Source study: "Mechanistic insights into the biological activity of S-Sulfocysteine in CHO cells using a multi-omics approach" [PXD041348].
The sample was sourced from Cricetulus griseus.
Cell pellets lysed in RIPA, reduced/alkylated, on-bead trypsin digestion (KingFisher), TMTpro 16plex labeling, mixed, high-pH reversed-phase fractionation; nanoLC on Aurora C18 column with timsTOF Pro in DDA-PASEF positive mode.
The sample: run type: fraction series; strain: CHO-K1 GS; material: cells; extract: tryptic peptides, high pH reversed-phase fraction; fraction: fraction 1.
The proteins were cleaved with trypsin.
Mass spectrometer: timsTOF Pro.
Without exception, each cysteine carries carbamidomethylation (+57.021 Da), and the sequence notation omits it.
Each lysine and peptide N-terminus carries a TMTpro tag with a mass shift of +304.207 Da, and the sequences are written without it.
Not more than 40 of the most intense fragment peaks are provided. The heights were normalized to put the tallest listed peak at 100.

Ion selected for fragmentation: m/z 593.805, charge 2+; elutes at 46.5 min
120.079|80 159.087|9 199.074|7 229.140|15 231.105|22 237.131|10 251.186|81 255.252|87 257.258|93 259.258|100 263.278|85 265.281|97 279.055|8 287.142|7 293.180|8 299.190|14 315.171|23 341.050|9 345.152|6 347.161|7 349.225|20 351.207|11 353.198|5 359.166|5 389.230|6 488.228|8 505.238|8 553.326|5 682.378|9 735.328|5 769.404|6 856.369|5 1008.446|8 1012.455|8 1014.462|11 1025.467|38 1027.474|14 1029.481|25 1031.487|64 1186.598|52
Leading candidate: FTESQDR (about even, 50%)
Observed mass: 1185.595 Da
Marked peaks: y4 (505.238), y6 (735.328), b2 (553.326), b3 (682.378), b4 (769.404), y6-18^2 (359.166), prec (1186.598), immonium F (120.079)